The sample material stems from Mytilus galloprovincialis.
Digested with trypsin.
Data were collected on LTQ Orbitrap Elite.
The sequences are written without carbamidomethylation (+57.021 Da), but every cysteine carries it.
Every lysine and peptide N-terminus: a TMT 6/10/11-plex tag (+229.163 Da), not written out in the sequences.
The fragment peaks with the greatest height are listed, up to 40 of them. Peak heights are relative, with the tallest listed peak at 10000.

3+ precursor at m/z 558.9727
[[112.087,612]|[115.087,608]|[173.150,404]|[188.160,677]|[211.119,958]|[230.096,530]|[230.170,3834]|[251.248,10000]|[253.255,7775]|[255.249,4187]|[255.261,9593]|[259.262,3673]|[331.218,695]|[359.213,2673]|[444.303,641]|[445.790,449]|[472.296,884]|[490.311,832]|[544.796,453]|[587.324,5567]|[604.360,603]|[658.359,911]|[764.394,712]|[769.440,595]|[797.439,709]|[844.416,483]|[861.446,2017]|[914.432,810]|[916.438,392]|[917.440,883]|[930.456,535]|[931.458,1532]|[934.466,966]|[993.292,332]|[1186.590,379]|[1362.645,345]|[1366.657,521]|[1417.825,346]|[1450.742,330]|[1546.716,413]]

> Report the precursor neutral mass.
1673.896 Da = 3 × (m/z − 1.00728).

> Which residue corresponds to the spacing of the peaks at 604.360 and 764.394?
The gap amounts to 160.034; the matching residue is cysteine (C) with carbamidomethylation at residue mass 160.031.

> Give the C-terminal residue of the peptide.
Asparagine (N)

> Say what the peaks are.
imm. R-NH3 112.087; tag ion 230.170; a1 331.218; b1 359.213; a2 444.303; b2 472.296; y2 490.311; y7(2+) 544.796; b3 587.324; y3 604.360; b4 658.359; y4 764.394; b5-NH3 797.439; y5-NH3 844.416; y5 861.446; y8-NH3 1186.590

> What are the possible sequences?
EIN[Deamidated]ARPCNKN, probability 99%

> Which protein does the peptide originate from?
RRM domain-containing protein (MGAL_10B057599, A0A8B6C968), residues 84 to 93.

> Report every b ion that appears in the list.
b1, b2, b3 and b4.